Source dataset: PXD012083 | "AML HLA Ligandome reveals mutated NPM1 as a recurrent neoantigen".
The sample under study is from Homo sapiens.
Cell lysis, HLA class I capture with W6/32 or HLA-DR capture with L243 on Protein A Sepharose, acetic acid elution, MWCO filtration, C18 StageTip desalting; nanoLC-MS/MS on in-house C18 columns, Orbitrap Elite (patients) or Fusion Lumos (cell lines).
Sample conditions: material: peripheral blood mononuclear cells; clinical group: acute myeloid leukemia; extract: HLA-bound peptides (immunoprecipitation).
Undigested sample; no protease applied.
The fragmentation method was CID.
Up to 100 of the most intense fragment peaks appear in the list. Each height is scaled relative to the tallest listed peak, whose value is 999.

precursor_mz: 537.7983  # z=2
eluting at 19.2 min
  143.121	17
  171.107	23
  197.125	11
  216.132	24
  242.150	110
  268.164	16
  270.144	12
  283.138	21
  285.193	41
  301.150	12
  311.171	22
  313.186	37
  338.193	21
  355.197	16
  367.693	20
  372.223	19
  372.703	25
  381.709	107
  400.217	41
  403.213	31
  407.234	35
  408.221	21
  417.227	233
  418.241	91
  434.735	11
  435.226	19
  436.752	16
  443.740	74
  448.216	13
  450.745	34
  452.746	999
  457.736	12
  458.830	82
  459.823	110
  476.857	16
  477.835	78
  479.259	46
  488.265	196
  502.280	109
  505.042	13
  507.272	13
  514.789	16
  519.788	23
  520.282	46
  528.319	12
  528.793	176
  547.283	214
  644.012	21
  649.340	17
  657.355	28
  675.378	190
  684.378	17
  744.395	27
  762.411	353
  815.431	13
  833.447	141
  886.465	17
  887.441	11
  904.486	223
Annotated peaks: 242.15 -> b_3 | 285.19 -> a_4 | 313.19 -> b_4 | 338.19 -> y_6++ | 372.22 -> a_5 | 372.70 -> y_7-H2O++ | 381.71 -> y_7++ | 400.22 -> b_5 | 407.23 -> b_8++ | 408.22 -> y_8-H2O++ | 417.23 -> y_8++ | 418.24 -> y_4 | 443.74 -> y_9-H2O++ | 450.75 -> b_9++ | 452.75 -> y_9++ | 479.26 -> b_10++ | 502.28 -> y_10++ | 528.32 -> b_6 | 528.79 -> prec-H2O++ | 547.28 -> y_5 | 657.36 -> b_7 | 675.38 -> y_6 | 744.40 -> y_7-H2O | 762.41 -> y_7 | 815.43 -> y_8-H2O | 833.45 -> y_8 | 886.47 -> y_9-H2O | 904.49 -> y_9
Candidate: AVAASKERSGV
Conf.: 0.99
Calculated mass: 1073.5829 Da | Error: -0.8 ppm | Matched intensity: 78% | Backbone bonds with an ion: 10 of 10 | Measured neutral mass: 1073.582 Da | Stretches of unproven order: none